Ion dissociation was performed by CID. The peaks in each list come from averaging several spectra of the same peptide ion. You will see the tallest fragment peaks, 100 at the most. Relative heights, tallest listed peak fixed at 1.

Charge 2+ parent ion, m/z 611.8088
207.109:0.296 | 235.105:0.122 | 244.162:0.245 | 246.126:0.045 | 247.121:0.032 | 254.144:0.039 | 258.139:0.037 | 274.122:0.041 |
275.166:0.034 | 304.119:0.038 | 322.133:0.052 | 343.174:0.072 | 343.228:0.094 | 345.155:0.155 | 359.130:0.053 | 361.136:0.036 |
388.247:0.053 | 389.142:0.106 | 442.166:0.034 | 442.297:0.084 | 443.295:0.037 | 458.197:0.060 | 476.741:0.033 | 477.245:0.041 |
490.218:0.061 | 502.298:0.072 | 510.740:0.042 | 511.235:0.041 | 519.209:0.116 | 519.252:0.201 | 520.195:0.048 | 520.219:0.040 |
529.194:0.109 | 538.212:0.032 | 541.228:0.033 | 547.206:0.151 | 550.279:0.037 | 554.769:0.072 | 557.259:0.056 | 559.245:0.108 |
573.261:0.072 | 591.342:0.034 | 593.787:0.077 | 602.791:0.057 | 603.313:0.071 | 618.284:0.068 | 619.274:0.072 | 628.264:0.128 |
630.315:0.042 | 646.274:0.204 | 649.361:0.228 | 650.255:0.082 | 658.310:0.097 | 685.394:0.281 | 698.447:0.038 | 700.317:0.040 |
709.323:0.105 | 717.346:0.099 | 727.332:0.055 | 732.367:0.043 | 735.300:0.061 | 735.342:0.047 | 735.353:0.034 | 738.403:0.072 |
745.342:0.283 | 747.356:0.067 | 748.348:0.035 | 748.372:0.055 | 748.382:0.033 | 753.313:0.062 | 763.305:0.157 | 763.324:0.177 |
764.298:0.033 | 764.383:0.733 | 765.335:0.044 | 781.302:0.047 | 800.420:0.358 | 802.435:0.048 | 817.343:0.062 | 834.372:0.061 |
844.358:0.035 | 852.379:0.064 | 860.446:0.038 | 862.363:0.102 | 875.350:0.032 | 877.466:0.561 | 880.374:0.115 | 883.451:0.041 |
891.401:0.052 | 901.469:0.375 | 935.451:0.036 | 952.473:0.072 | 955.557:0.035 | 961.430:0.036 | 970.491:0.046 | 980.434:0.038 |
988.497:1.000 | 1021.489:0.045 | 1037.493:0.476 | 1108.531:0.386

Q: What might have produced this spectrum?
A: SFSTDGWVVPK
ID confidence: very strong

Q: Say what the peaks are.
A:
  244.162 y2
  343.228 y3
  442.297 y4
  685.394 y6
  800.420 y7
  901.469 y8
  988.497 y9
  235.105 b2
  322.133 b3
  538.212 b5
  781.302 b7
  880.374 b8
  883.451 y8-18
  970.491 y9-18
  520.195 b5-18
  862.363 b8-18
  961.430 b9-18
  207.109 a2
  753.313 a7
  852.379 a8
  602.791 parent-18^2+
  343.174 int. GWV
  359.130 int. DGW
  361.136 int. STDG
  458.197 int. DGWV
  443.295 y4 13C

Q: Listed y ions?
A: y2, y3, y4, y6, y7, y8 and y9.

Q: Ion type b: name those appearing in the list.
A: b2, b3, b5, b7 and b8.

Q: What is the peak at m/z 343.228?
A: Ion: y3. m/z: 343.228. Corresponds to the last 3 residues (VPK), charge 1+.